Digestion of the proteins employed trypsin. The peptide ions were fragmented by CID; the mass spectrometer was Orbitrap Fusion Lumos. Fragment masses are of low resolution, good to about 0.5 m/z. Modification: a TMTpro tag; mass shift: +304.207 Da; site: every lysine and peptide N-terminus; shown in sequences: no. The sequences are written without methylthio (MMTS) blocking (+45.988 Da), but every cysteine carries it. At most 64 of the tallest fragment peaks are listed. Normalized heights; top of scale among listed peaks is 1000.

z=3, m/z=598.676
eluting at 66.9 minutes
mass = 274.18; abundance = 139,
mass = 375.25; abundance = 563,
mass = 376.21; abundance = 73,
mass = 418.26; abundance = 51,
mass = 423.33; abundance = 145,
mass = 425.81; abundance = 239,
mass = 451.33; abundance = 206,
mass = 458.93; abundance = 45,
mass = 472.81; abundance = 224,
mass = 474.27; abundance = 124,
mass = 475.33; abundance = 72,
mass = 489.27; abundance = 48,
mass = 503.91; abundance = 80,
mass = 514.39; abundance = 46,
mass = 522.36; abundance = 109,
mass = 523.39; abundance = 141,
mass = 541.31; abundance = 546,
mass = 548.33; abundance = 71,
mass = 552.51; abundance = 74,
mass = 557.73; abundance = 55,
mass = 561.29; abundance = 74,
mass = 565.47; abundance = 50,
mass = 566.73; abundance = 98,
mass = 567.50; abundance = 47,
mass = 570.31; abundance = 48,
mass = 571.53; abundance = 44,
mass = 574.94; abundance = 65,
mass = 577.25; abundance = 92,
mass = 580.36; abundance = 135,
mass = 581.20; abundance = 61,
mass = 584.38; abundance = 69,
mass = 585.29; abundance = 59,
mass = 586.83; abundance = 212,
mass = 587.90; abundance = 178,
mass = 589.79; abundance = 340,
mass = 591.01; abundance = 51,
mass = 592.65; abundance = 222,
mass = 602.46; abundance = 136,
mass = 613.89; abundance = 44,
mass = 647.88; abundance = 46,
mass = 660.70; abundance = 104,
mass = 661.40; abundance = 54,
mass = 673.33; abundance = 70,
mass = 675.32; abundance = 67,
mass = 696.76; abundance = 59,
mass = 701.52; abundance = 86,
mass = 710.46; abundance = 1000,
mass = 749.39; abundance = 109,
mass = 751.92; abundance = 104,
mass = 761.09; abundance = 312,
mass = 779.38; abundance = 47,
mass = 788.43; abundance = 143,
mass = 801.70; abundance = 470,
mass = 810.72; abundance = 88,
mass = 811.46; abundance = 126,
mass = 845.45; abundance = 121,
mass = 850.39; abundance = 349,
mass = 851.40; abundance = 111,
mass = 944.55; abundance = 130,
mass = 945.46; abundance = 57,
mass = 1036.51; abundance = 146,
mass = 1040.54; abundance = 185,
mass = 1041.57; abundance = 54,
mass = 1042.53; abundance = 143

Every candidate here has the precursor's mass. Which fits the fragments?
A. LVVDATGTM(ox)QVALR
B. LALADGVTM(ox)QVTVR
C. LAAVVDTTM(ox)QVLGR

B fits best. How many b and y ions does each candidate match? 3 for A, 16 for B and 3 for C.

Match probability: 0.99
Peak annotations: 274.18 y(2), 375.25 y(3), 376.21 y(3) isotope, 418.26 b(1), 425.81 y(7) 2+, 472.81 b(7) 2+, 474.27 y(4), 489.27 b(2), 503.91 y(9) 2+, 514.39 b(8)-H2O 2+, 523.39 b(8) 2+, 561.29 y(10) 2+, 592.65 precursor-H2O 3+, 602.46 b(3) or y(5), 660.70 b(10) 2+, 673.33 b(4), 701.52 b(11)-H2O 2+, 710.46 b(11) 2+, 749.39 y(6), 751.92 b(12)-H2O 2+, 761.09 b(12) 2+, 788.43 b(5), 801.70 b(13)-H2O 2+, 810.72 b(13) 2+, 845.45 b(6), 850.39 y(7), 851.40 y(7) isotope, 944.55 b(7), 945.46 b(7) isotope